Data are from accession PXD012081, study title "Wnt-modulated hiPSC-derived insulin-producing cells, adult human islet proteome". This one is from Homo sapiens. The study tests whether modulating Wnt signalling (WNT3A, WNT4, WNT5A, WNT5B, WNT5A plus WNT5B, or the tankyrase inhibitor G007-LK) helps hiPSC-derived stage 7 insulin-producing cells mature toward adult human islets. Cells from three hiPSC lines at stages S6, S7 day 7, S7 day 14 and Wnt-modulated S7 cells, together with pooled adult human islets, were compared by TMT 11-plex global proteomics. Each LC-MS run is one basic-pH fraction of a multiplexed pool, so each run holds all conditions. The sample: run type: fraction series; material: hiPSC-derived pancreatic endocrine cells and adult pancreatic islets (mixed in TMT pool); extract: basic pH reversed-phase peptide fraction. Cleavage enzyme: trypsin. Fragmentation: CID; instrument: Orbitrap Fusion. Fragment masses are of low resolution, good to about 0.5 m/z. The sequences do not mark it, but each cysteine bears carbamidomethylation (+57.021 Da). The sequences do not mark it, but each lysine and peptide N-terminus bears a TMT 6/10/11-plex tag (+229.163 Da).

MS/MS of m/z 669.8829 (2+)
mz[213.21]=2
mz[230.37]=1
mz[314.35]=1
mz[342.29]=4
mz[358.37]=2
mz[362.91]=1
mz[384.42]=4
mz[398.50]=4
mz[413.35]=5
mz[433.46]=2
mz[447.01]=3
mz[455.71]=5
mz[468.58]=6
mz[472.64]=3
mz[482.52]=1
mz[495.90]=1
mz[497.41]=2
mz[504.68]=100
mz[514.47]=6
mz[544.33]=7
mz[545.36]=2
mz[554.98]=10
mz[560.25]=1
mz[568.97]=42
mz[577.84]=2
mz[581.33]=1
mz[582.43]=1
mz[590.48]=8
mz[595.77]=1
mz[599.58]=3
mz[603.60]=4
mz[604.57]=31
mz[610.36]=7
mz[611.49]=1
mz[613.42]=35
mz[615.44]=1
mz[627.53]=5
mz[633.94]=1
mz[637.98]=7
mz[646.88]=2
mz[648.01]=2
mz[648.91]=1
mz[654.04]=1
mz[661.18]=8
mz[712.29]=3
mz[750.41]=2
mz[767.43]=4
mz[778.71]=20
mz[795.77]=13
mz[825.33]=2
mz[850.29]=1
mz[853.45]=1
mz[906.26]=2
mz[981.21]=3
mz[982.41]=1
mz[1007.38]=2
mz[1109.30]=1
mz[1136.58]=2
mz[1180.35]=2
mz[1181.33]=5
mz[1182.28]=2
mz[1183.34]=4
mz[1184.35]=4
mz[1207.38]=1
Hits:
#1 QRLPAPDEAI, probability 99%
Modified residues: only the fixed ones
Calculated monoisotopic mass: 1337.7506 Da
Precursor error: +0.5 ppm
Protein match: Glycogen phosphorylase, muscle form (PYGM, P11217)
Measured neutral mass: 1337.751 Da
Annotated peaks:
| m/z | ion |
|---|---|
| 504.68 | b7++ |
| 514.47 | b2 |
| 544.33 | y5 |
| 545.36 | y5 M+1 |
| 568.97 | b8++ |
| 599.58 | a3 |
| 604.57 | b9++ |
| 610.36 | b3-NH3 |
| 611.49 | b3-NH3 M+1 |
| 627.53 | b3 |
| 661.18 | precursor-H2O++ |
| 712.29 | y7 |
| 778.71 | b5-NH3 |
| 795.77 | b5 |
| 1136.58 | b8 |